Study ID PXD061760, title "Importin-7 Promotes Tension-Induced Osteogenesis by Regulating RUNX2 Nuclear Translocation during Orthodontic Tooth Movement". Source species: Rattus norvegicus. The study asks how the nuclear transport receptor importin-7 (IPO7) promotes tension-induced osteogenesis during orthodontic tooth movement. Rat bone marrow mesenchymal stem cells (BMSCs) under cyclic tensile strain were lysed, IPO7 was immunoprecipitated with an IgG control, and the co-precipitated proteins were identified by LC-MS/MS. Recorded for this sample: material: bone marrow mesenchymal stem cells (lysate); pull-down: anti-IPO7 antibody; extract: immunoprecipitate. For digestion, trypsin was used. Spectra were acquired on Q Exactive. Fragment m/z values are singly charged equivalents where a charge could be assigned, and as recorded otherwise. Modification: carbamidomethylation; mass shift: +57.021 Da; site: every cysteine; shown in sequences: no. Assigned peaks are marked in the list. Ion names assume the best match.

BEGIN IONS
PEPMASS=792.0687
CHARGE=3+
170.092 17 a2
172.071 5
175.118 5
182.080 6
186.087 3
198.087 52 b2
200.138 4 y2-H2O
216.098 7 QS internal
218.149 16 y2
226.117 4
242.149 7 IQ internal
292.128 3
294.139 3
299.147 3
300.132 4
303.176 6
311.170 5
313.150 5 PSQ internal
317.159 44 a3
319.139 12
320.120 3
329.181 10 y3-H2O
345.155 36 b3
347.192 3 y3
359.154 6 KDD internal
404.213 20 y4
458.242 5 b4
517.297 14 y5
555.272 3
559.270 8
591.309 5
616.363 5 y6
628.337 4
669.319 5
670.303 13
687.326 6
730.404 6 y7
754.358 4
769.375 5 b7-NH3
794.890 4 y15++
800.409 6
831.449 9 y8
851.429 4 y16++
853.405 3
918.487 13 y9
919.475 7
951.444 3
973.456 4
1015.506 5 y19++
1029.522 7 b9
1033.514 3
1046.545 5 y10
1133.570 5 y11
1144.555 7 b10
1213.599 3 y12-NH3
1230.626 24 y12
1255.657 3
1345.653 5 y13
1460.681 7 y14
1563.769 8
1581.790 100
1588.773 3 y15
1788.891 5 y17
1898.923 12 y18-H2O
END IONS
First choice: (+26)-NGFIQSLKDDPSQSTNVLGEAK
Match probability: 0.90
Other candidates: none in contention
Calculated mass: 2373.1812 Da
Error: +1.3 ppm
Bond coverage: 19 of 21
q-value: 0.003
Protein's organism: Staphylococcus aureus